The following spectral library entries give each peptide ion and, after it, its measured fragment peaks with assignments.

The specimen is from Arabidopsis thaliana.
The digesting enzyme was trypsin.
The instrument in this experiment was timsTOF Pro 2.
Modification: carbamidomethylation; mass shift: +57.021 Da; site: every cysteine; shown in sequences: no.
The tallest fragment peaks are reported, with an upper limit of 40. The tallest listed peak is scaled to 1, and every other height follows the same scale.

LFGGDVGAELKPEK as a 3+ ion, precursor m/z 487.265
229.158 ... 0.06
261.164 ... 0.06 [b2]
301.157 ... 0.04
310.684 ... 0.04
329.146 ... 0.04 [int(GGDV)]
332.125 ... 0.04
373.205 ... 0.04 [y3]
375.215 ... 0.04
431.737 ... 0.09
448.217 ... 0.02
452.252 ... 0.04
503.303 ... 0.02
557.229 ... 0.03
561.260 ... 0.03
570.804 ... 0.03
572.309 ... 0.05
600.449 ... 0.07
603.817 ... 0.02
614.386 ... 0.02 [y5]
615.338 ... 0.03
619.354 ... 0.04
661.290 ... 0.03
664.962 ... 0.01
705.326 ... 0.04
743.425 ... 0.03 [y6]
744.434 ... 0.04
775.463 ... 0.02
802.224 ... 0.01
827.420 ... 0.03
846.404 ... 0.02 [b9]
871.481 ... 0.08 [y8]
970.558 ... 0.02 [y9]
1199.631 ... 1.00 [y12]
1346.696 ... 0.23 [y13]
Confidence: 99%